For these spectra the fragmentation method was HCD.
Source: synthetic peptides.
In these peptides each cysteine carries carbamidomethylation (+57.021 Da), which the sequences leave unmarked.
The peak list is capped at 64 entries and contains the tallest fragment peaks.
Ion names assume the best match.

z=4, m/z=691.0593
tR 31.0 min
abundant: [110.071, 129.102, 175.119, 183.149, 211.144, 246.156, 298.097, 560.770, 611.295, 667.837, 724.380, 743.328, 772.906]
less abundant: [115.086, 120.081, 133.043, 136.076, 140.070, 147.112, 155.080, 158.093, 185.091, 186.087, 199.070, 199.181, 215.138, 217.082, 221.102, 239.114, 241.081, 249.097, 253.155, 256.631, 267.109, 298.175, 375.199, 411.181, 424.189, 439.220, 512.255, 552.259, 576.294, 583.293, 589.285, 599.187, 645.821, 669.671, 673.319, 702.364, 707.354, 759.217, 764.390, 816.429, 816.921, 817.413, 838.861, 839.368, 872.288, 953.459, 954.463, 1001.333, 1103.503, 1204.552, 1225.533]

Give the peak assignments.
y1 +R 175.12, y6 707.35, y9(2+) +PCR 560.77, y10(2+) +T 611.30, y11(2+) +I 667.84, y12(2+) +L 724.38, y13(2+) +P 772.91, y14(2+) +S 816.43, b3 +ICH 411.18, y1-NH3 158.09, y9-NH3 1103.50, y9-NH3(2+) 552.26, y10-NH3 1204.55, y13-NH3(2+) 764.39, internal-PL-CO 183.15, internal-SP 185.09, internal-ES-H2O 199.07, internal-PL 211.14, internal-IT 215.14, internal-ES 217.08, internal-CH 298.10, internal-SPL 298.18, imm(H) 110.07, imm(C(cam)) 133.04

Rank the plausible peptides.
ICHCEGDEESPLITPCRCTGTLR [0.99]

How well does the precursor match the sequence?
The theoretical value, m/z 691.0595, yields a relative error of -0.3 ppm.

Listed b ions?
b3.